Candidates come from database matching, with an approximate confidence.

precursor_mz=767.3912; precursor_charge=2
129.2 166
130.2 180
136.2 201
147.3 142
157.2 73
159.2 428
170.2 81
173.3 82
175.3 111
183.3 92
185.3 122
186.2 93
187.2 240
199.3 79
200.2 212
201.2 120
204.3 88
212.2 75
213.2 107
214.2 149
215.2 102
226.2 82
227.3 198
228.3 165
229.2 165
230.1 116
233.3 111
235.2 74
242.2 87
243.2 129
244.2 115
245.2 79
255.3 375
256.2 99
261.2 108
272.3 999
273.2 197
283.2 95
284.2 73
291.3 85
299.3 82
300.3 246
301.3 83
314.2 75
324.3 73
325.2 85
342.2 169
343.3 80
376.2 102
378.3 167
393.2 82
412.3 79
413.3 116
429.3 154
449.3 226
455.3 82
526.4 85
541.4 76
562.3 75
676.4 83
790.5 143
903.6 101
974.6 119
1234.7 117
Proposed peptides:
1) WIEMAINNIASSGK - 0.99
PTMs: none
Elemental formula: C67H108N18O21S
Matched intensity: 36%
Bonds covered: 12 of 13
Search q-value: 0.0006
Observed mass: 1532.768 Da
Stretches of unproven order: W1-I2
Marked peaks: y(1)-18 at 129.2, y(1) at 147.3, y(2)-17 at 187.2, y(2) at 204.3, a(2) at 272.3, y(3) at 291.3, b(2) at 300.3, y(4) at 378.3, b(3)-17 at 412.3, b(3) at 429.3, y(5) at 449.3, y(6) at 562.3, y(7) at 676.4, y(8) at 790.5, y(9) at 903.6, y(10) at 974.6, y(12) at 1234.7

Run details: Sample from Apis mellifera. Hemolymph hemocytes pelleted, washed with EDTA-DPBS or EDTA-ABC, cell-surface shaving with trypsin 1 h at 37°C, supernatant further digested 16 h, Omix tip cleanup; nano LC (uPAC column) on Orbitrap Exploris 240, 60 min DDA shotgun. Recorded for this sample: material: hemocytes; extract: cell-surface tryptic shaving peptides. The proteins had been digested by trypsin. Peptides were fragmented with HCD and the spectra were recorded on Orbitrap Exploris 240. The fragment scans are low resolution (about ±0.5 m/z).